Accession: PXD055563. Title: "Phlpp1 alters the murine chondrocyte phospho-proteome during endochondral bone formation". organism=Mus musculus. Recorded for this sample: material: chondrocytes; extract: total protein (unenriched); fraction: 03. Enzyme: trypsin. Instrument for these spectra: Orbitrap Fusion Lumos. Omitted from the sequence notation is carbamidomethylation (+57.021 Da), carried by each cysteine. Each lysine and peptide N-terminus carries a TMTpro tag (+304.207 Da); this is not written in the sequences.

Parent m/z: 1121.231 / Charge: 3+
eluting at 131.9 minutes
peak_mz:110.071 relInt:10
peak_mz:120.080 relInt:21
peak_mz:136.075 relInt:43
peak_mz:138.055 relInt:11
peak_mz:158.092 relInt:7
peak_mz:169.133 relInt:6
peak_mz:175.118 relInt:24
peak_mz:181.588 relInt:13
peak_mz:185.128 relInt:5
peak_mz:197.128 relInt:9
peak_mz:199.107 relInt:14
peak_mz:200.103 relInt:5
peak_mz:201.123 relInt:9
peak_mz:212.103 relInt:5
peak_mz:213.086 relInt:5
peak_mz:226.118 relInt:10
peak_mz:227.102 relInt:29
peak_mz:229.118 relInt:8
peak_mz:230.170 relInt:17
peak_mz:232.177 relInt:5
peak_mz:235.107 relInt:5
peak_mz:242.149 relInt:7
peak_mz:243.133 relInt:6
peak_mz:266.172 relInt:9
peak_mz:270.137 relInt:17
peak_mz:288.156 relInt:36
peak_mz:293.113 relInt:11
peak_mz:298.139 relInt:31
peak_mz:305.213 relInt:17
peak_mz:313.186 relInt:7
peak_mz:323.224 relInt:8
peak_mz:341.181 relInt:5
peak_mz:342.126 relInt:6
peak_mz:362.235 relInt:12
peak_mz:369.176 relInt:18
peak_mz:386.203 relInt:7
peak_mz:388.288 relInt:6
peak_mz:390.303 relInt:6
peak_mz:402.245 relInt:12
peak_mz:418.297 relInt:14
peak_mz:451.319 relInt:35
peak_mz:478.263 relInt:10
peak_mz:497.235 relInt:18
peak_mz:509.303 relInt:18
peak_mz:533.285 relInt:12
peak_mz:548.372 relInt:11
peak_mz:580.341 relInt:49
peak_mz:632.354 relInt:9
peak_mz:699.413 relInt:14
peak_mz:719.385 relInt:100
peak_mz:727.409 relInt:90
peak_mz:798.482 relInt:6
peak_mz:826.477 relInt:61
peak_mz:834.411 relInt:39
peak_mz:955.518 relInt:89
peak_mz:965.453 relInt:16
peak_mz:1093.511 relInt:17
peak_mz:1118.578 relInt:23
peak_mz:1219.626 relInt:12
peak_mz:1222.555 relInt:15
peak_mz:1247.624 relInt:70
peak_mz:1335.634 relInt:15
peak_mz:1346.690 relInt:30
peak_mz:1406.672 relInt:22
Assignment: GFAFVEYEVPEAAQLALEQMN(deam)SVMLGGR [99%]
Molecular formula: C144[13C]7H234N34[15N]2O46S2; Calculated monoisotopic mass: 3360.6695 Da; Bond coverage: 20 of 27; Species: Mus musculus; Order not shown by the fragments: P10-L15, L25-G27
Peaks accounted for: 175.12 = y1; 402.25 = y4; 533.29 = y5; 632.35 = y6; 719.39 = y7; 834.41 = y8; 965.45 = y9; 1093.51 = y10; 1222.56 = y11; 1335.63 = y12; 1406.67 = y13; 362.24 = b1; 509.30 = b2; 580.34 = b3; 727.41 = b4; 826.48 = b5; 955.52 = b6; 1118.58 = b7; 1247.62 = b8; 1346.69 = b9; 158.09 = y1-NH3; 699.41 = a4; 798.48 = a5; 1219.63 = a8; 169.13 = VP-CO internal; 185.13 = LA internal; 197.13 = VP internal; 199.11 = PE-CO internal; 200.10 = AQ internal; 201.12 = VE-CO internal; 227.10 = PE internal; 229.12 = VE internal; 242.15 = QL internal; 243.13 = LE internal; 293.11 = EY internal; 298.14 = PEA internal; 313.19 = AQL internal; 369.18 = PEAA internal; 497.24 = PEAAQ internal; 120.08 = Imm-F; 136.08 = Imm-Y; 305.21 = cleaved tag